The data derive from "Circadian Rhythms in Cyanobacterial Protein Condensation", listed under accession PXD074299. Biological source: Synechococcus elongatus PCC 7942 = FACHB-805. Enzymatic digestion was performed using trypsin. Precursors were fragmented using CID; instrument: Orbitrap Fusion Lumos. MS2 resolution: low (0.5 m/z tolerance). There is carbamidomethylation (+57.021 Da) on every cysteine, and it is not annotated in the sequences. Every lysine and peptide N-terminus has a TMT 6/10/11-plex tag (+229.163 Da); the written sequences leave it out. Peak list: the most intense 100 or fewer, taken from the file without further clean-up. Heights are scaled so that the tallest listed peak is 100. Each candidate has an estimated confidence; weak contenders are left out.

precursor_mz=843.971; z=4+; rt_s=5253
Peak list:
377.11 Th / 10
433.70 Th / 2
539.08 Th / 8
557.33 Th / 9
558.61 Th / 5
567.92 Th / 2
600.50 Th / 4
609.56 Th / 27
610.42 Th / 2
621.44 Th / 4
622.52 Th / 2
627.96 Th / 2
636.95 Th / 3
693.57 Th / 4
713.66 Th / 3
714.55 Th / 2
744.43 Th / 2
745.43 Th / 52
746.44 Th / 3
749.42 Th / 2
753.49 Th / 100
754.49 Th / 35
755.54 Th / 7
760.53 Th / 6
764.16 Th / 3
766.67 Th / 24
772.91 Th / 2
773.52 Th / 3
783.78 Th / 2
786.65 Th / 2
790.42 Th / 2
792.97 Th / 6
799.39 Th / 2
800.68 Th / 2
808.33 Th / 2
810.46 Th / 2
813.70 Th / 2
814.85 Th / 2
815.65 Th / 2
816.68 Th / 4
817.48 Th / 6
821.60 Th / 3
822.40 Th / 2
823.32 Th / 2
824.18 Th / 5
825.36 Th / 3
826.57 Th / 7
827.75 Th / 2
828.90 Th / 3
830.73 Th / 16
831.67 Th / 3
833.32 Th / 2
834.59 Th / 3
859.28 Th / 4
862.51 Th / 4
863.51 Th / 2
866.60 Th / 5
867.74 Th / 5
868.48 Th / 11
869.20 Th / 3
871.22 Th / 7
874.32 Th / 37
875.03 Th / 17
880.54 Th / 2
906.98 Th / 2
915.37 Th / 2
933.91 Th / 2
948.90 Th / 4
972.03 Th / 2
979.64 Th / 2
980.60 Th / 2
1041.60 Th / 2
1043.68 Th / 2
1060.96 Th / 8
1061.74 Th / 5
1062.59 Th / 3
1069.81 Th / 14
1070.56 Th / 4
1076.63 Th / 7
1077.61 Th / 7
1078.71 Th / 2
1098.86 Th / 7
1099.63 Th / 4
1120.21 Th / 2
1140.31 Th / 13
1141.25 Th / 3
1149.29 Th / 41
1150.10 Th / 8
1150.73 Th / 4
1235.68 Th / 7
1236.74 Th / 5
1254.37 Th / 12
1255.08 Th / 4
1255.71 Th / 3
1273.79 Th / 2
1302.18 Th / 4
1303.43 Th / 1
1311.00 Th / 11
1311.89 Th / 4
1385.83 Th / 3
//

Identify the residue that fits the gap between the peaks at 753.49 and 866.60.
A gap of 113.11 fits leucine or isoleucine (L/I), residue mass 113.08.

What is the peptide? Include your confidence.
{"DYLPVTDTTPIVTLHEGNTPLIPVPTIAR": "99%"}

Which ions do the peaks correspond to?
377.11	y7++
539.08	y10++ or y15+++
557.33	y5
621.44	b3
622.52	b3 isotope
753.49	y7
754.49	y7 isotope
817.48	b5
866.60	y8
1069.81	y20++
1076.63	y10
1140.31	b19-H2O++
1149.29	b19++
1235.68	b9
1236.74	b9 isotope
1254.37	b21++
1311.00	b22++

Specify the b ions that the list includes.
b3, b5, b9, b19, b21 and b22.

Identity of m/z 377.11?
The peak at m/z 377.11 is y7++: the last 7 residues (PVPTIAR), charge 2+.